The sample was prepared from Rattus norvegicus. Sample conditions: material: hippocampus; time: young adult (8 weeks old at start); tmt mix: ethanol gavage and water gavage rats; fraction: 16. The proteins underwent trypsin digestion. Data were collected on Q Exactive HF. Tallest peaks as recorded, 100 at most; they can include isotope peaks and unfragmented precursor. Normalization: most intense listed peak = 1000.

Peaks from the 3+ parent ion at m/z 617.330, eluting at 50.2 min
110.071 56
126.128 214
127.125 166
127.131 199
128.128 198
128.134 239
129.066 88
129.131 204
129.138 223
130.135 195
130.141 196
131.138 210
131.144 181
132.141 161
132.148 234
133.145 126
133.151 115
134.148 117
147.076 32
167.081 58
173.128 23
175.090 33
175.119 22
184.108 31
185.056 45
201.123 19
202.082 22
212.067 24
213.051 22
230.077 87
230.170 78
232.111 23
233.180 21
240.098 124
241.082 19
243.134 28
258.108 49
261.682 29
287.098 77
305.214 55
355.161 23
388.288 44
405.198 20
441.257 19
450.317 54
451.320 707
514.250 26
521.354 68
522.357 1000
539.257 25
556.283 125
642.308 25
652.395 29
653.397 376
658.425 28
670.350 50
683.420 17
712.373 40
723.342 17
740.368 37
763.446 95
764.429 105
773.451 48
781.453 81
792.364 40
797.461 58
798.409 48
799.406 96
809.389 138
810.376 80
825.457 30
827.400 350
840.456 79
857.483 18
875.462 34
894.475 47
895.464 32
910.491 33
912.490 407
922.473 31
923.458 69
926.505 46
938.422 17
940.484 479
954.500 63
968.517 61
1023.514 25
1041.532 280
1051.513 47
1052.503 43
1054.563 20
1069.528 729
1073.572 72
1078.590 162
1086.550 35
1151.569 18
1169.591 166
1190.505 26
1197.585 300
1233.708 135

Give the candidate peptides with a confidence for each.
  DNGIRPSSLEQMAK(tmtpro), probability 99%

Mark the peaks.
mz,ion
451.320,y1
522.357,y2
261.682,y2++
653.397,y3
781.453,y4
910.491,y5
230.077,b2
287.098,b3
556.283,b5
740.368,b7
827.400,b8
940.484,b9
1069.528,b10
1197.585,b11
763.446,y4-H2O
764.429,y4-NH3
212.067,b2-H2O
213.051,b2-NH3
539.257,b5-NH3
723.342,b7-NH3
809.389,b8-H2O
810.376,b8-NH3
405.198,b8-H2O++
922.473,b9-H2O
923.458,b9-NH3
1051.513,b10-H2O
1052.503,b10-NH3
202.082,a2
712.373,a7
799.406,a8
912.490,a9
1041.532,a10
1169.591,a11
173.128,int(SL-CO)
201.123,int(SL)
240.098,int(EQ-H2O)
243.134,int(LE)
258.108,int(EQ)
441.257,int(NGIR)
514.250,int(PSSLE)
642.308,int(PSSLEQ)
305.214,tag ion
126.128,tag reporter
127.125,tag reporter
127.131,tag reporter
128.128,tag reporter
128.134,tag reporter
129.131,tag reporter
129.138,tag reporter
130.135,tag reporter
130.141,tag reporter
131.138,tag reporter
131.144,tag reporter
132.141,tag reporter
132.148,tag reporter
133.145,tag reporter
133.151,tag reporter
134.148,tag reporter

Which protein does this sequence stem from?
Trifunctional enzyme subunit beta, mitochondrial (Hadhb, Q60587), residues 279 to 292.

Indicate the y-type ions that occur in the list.
y1, y2, y3, y4 and y5.

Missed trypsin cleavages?
No, none.